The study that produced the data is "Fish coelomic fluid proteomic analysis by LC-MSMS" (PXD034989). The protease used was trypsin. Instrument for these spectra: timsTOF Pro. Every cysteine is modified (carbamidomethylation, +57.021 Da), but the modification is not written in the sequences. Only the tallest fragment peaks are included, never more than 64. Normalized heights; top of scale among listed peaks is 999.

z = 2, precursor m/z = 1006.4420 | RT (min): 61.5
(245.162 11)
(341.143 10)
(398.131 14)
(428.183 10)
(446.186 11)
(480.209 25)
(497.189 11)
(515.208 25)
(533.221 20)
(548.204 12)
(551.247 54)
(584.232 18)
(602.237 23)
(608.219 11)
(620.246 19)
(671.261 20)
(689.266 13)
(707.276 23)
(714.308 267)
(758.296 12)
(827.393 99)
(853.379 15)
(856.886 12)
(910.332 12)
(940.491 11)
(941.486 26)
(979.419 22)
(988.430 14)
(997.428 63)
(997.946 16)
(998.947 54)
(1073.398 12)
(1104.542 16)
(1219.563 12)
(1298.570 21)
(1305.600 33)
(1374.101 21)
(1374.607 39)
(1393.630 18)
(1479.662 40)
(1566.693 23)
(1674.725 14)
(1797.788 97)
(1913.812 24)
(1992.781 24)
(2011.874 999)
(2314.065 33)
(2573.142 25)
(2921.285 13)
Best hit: VDSGSSSSSDYLIYADSMK (confident, 99%)
Chemical formula: C84H130N20O35S; Monoisotopic mass: 2010.8728 Da; Precursor mass error: -1.7 ppm; Backbone bonds with an ion: 9 of 18; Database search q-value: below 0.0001; Protein match: Immunoglobulin heavy variable 2-2 (A0A8C1TVP9); Order not fixed by the main ion series: V1-D2, S3-S5, S9-L12, D16-K19
Ions assigned: 341.14 is b4-H2O; 446.19 is b5; 480.21 is y4; 515.21 is b6-H2O; 533.22 is b6; 551.25 is y5; 602.24 is b7-H2O; 620.25 is b7; 689.27 is b8-H2O; 707.28 is b8; 714.31 is y6; 827.39 is y7; 997.43 is parent-H2O²⁺; 1298.57 is b13; 1305.60 is y11; 1374.61 is y12-H2O; 1479.66 is y13; 1566.69 is y14; 1797.79 is y17; 2011.87 is parent